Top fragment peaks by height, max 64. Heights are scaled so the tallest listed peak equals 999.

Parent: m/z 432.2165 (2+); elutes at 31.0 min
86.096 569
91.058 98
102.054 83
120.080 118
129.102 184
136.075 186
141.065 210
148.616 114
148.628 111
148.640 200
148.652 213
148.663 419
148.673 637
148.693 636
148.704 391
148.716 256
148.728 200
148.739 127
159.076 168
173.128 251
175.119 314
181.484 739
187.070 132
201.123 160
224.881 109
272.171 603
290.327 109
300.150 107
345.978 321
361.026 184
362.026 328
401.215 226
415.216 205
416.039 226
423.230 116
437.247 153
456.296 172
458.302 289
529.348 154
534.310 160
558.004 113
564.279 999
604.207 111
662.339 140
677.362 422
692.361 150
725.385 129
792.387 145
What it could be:
1. ADLYEPR	near certain
Modifications: none; Chemical formula: C38H58N10O13; Precursor mass error: -0.0 ppm; Matched intensity: 32%; Cleavages seen: 6 of 6; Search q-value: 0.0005; Protein: Electrogenic aspartate/glutamate antiporter SLC25A13, mitochondrial (SLC25A13, Q9UJS0); Residues: 276-282; Neutral mass: 862.418 Da
Labelled peaks:
* 86.096 = Imm-L/I
* 102.054 = Imm-E
* 136.075 = Imm-Y
* 159.076 = a2+
* 175.119 = y1+
* 187.070 = b2+
* 272.171 = y2+
* 300.150 = b3+
* 401.215 = y3+
* 564.279 = y4+
* 677.362 = y5+
* 792.387 = y6+

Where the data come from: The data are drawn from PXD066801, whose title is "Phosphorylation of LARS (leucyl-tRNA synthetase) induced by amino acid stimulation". Sample source (organism): Homo sapiens. Recorded for this sample: strain: HEK293T; material: cells; genotype: overexpression of FLAG-tagged LARS; extract: anti-FLAG affinity purification, in-gel digest of LARS band. The protease here was trypsin. Run on Orbitrap Eclipse.